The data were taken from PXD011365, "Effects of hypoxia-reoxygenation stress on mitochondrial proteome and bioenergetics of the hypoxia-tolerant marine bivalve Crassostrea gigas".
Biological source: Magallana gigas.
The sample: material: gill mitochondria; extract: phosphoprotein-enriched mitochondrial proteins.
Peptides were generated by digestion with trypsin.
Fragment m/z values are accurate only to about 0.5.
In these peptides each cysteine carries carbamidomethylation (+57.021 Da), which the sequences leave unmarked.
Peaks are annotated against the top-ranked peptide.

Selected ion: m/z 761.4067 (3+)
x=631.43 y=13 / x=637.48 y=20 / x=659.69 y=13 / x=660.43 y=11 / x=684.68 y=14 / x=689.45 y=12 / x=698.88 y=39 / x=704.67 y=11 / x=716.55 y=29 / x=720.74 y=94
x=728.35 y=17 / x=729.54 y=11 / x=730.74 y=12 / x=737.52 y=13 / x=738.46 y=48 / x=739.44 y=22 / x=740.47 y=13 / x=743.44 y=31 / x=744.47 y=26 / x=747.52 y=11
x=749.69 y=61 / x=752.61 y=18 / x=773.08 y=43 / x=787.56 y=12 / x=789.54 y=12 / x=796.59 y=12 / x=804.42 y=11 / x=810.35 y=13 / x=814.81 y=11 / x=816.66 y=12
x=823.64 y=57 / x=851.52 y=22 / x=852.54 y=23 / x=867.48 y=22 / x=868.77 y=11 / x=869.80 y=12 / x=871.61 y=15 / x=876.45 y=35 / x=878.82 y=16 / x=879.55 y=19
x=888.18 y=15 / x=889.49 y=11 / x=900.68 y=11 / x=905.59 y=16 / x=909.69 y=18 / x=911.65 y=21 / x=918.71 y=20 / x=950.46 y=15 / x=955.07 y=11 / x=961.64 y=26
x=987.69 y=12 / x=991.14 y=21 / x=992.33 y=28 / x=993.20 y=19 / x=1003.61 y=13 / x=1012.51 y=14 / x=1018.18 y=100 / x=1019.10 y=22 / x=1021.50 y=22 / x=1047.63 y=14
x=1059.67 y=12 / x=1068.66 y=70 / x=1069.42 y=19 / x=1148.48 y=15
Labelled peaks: 631.43 b12 2+; 637.48 y5; 689.45 y13 2+; 716.55 b14 2+; 738.46 y6; 739.44 y6 13C; 773.08 b15 2+; 823.64 b16 2+; 851.52 y7; 888.18 b17 2+; 905.59 b8; 918.71 y17 2+; 961.64 b18 2+; 1018.18 b19 2+; 1021.50 y9; 1068.66 b20 2+; 1148.48 b11
Best candidate: AVLYGQCIGDAIGLLTEFLTK, probable
PTMs: only the fixed ones; Formula: C104H168N24O31S; Precursor error: -2.0 ppm; Share of listed intensity explained: 38%; Bonds covered: 11 of 20